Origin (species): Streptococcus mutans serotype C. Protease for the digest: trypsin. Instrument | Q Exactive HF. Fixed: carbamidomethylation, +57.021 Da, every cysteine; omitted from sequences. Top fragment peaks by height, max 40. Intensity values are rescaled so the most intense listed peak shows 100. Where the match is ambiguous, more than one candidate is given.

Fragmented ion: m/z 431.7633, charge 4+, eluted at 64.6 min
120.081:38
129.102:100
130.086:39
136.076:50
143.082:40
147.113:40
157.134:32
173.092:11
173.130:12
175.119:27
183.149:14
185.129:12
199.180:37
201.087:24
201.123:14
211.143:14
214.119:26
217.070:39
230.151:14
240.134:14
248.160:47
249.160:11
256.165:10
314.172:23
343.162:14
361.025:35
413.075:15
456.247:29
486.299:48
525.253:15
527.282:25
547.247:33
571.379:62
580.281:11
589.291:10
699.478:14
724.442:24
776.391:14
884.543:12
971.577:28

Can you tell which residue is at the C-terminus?
Lysine, K.

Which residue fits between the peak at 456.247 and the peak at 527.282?
The gap equals 71.035 and corresponds to alanine (A), which has a residue mass of 71.037.

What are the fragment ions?
147.11: y1+ +K
248.16: y2+ +T
571.38: y5+ +PLI
699.48: y6+ +K
971.58: y9+ +SGQ
486.30: y9++
143.08: b2+ +AA
214.12: b3+ +A
343.16: b4+ +E
456.25: b5+ +L
527.28: b6+ +A
129.10: y1-H2O+
130.09: y1-NH3+
230.15: y2-H2O+
157.13: internal LA-CO
173.09: internal AE-CO
173.13: internal IS-CO
183.15: internal PL-CO
185.13: internal LA
201.09: internal AE
201.12: internal IS
211.14: internal PL
314.17: internal AEL

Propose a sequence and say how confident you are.
AAAELALISGQKPLITK
How sure: 0.99

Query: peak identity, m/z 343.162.
The signal at m/z 343.162 corresponds to b4+, namely the first 4 residues (AAAE), charge 1+.

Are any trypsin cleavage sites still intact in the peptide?
It has none.

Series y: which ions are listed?
y1, y2, y5, y6 and y9.